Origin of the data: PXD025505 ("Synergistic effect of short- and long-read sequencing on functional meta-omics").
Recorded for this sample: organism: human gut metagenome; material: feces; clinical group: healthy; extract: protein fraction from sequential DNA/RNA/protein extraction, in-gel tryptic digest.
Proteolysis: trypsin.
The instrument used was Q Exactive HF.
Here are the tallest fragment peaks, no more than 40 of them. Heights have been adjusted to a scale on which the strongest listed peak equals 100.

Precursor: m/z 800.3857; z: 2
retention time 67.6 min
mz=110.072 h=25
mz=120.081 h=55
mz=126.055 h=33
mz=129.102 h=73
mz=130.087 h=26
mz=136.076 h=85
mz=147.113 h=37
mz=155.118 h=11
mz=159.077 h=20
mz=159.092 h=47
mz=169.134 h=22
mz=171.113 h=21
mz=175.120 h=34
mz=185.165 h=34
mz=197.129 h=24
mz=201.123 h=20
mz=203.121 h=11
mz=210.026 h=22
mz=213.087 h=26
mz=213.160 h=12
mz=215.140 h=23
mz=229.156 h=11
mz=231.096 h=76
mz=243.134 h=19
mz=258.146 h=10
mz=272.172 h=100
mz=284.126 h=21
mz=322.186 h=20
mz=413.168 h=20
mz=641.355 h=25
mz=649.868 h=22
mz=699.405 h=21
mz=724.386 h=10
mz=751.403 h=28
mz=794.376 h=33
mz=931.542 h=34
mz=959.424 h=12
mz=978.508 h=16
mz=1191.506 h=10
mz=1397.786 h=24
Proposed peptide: LVEEGIVDGWDDPR - fairly high
Chemical formula: C70H106N18O25
Mass error: -0.5 ppm
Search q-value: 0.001
Neutral mass: 1598.757 Da
Order not fixed by the main ion series: L1-V2, E3-I6, V7-D12
Peak annotations: 159.092 (immonium W), 175.120 (y1), 185.165 (a2), 213.160 (b2), 272.172 (y2), 641.355 (b6), 959.424 (y8)